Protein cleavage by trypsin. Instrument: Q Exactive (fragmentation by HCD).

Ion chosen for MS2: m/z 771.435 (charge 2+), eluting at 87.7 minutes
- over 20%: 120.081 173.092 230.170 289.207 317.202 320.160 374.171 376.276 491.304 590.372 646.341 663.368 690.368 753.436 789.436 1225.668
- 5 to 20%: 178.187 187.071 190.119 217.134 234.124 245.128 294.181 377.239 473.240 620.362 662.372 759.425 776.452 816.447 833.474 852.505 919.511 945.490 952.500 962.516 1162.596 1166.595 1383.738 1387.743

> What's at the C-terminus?
K, lysine.

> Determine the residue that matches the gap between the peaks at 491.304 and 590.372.
The separation is 99.068, consistent with valine (V) at residue mass 99.068.

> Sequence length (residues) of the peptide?
It contains 9 residues.

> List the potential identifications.
(+229.16)-SPFEVYVDK(+229.16) (confidence 99%)

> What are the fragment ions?
230.170 -> intact tag; 376.276 -> y1+; 120.081 -> immonium F; 317.202 -> b1+; 690.368 -> b4+; 753.436 -> y4+; 374.171 -> internal PFE; 289.207 -> a1+; 1225.668 -> y8+; 789.436 -> b5+; 491.304 -> y2+; 590.372 -> y3+; 952.500 -> b6+; 852.505 -> y5+; 662.372 -> a4+; 1166.595 -> b8+; 473.240 -> internal PFEV; 245.128 -> internal PF; 217.134 -> internal PF-CO

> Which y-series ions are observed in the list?
y1, y2, y3, y4, y5 and y8.

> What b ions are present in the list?
b1, b4, b5, b6 and b8.